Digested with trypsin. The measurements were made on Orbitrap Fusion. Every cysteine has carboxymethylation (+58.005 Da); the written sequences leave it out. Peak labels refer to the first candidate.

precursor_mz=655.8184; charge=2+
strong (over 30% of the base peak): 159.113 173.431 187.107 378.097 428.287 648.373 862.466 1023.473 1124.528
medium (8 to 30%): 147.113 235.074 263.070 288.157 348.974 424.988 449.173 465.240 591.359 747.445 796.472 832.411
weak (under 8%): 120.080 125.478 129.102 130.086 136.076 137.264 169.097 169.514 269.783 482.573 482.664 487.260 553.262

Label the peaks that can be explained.
ion	m/z
y1 +K	147.113
y4 +PAL	428.287
y5 +Y	591.359
y6 +G	648.373
y7 +V	747.445
y8 +D	862.466
y9 +C	1023.473
y10 +T	1124.528
b2 +SV	187.107
b3 +T	288.157
b4 +C	449.173
y1-H2O	129.102
y1-NH3	130.086
b2-H2O	169.097
a2	159.113
int TC-CO	235.074
int TC	263.070
int TCD	378.097
imm. Y	136.076

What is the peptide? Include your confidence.
SVTCDVGYPALK (0.99)

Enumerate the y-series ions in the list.
y1, y4, y5, y6, y7, y8, y9 and y10.